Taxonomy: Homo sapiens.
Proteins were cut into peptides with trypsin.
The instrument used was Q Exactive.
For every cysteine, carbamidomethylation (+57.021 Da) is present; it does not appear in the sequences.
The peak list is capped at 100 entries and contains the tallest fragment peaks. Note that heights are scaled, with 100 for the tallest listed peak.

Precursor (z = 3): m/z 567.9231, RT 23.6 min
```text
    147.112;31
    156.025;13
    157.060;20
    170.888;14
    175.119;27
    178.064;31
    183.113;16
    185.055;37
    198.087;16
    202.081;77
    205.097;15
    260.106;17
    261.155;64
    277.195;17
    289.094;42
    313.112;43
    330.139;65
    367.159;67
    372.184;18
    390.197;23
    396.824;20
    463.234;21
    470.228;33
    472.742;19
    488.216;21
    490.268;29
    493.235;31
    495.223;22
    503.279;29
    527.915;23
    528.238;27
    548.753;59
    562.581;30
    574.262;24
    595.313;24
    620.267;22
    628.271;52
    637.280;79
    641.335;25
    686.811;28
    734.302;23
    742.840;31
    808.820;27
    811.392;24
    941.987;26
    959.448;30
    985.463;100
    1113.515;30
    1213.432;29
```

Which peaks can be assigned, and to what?
m/z 147.112: y1
m/z 185.055: b2-NH3
m/z 202.081: b2
m/z 260.106: internal VC
m/z 261.155: y2
m/z 289.094: internal CQ
m/z 313.112: b3-NH3
m/z 330.139: b3
m/z 372.184: y3-H2O
m/z 390.197: y3
m/z 493.235: y9++
m/z 503.279: y4
m/z 548.753: y10-NH3++
m/z 628.271: y11-H2O++
m/z 637.280: y11++
m/z 686.811: y12++
m/z 985.463: y9
m/z 1113.515: y10

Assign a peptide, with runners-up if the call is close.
{"SNQVCQSSGNHLENK": 0.99}